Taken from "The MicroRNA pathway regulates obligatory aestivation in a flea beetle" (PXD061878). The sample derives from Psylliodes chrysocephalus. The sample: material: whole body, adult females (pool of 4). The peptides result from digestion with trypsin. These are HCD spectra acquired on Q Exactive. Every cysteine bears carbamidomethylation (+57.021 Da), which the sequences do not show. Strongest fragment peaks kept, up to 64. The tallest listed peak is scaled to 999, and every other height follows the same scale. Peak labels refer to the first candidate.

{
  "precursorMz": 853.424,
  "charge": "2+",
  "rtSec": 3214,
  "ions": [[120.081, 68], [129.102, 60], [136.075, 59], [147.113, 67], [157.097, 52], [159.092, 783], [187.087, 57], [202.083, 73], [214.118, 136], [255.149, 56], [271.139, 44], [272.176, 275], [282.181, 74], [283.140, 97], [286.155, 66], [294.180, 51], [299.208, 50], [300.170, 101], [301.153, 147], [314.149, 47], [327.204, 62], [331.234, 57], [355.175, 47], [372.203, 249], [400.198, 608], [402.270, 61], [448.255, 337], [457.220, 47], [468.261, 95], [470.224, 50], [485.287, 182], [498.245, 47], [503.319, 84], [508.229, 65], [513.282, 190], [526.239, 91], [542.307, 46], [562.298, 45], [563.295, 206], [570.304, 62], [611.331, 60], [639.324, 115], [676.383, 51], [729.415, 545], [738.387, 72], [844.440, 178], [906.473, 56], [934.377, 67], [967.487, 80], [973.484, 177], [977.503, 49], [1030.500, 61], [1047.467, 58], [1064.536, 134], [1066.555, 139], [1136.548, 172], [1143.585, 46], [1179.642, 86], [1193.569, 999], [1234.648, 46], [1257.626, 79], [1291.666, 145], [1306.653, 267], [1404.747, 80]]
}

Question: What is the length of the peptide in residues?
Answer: Residues: 16.

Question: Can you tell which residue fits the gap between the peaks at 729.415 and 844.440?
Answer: Peak-to-peak difference 115.025; matches aspartate (D), residue mass 115.027.

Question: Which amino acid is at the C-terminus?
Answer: K = lysine.

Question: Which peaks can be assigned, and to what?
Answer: 129.102 -> y1-H2O | 136.075 -> imm(Y) | 147.113 -> y1 | 157.097 -> int(GV) | 159.092 -> imm(W) | 214.118 -> b3 | 272.176 -> int(WI-CO) | 286.155 -> int(VW) | 300.170 -> int(WI) | 331.234 -> y3 | 372.203 -> a4 | 400.198 -> b4 | 402.270 -> y4 | 470.224 -> int(PETAA) | 485.287 -> a5 | 503.319 -> y5 | 513.282 -> b5 | 542.307 -> a6 | 570.304 -> b6 | 729.415 -> y7 | 844.440 -> y8 | 973.484 -> y9 | 1136.548 -> y10 | 1193.569 -> y11 | 1306.653 -> y12

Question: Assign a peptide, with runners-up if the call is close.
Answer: GGVWIGYEDPETAAIK
Confidence: very high
Other possibilities: none in contention

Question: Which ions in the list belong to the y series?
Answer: y1, y3, y4, y5, y7, y8, y9, y10, y11 and y12.

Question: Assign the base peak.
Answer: It is y11 at m/z 1193.569: the last 11 residues (GYEDPETAAIK), charge 1+.

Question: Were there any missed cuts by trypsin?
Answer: Count: 0.